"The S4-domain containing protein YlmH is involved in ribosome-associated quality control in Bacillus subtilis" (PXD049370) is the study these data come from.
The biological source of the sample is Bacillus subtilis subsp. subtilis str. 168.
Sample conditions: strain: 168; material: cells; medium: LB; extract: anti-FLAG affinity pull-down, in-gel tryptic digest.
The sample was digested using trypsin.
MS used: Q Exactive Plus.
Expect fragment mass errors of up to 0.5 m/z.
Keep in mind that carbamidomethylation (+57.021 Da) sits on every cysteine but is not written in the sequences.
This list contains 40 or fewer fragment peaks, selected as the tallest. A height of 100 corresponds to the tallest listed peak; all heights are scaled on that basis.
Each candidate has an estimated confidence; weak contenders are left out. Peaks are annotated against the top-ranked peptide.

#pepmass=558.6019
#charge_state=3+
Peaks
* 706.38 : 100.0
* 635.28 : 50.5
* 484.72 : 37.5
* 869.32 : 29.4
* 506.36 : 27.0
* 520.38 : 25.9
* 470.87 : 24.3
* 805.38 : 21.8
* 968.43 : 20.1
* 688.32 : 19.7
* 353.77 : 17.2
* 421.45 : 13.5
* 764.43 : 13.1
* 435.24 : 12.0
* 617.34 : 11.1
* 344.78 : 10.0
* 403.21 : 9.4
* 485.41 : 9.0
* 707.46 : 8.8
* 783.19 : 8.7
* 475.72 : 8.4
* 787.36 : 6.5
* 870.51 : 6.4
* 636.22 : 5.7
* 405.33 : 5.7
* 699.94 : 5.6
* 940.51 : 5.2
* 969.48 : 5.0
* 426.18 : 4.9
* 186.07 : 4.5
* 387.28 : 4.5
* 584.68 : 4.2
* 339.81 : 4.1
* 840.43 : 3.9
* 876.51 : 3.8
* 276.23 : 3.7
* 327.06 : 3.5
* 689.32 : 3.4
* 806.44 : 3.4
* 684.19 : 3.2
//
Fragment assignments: 276.23 y2+ +EK, 405.33 y3+ +E, 506.36 y4+ +T, 635.28 y5+ +E, 805.38 y7+ +VA, 403.21 y7++, 186.07 b2+ +GK, 869.32 b7+, 435.24 b7++, 520.38 b9++ +VA, 584.68 b10++ +E, 699.94 b12++ +TE, 764.43 b13++ +E, 617.34 y5-H2O+, 787.36 y7-H2O+, 344.78 b6-H2O++ or y6-H2O++, 353.77 b6++ or y6++, 475.72 b8-H2O++ or y8-H2O++, 484.72 y8++ or b8++, 688.32 b6-H2O+ or y6-H2O+, 706.38 b6+ or y6+, 968.43 y8+ or b8+, 636.22 y5+ iso1, 806.44 y7+ iso1, 870.51 b7+ iso1
Sequences that fit:
- GKEEVYYVAETEEK (prob. 0.99)
PTMs: none
Formula: C74H112N16O28
Calculated mass: 1672.7832 Da
Share of listed intensity explained: 81%
Measured neutral mass: 1672.784 Da
Stretches of unproven order: G1-K2, E3-Y7, V8-A9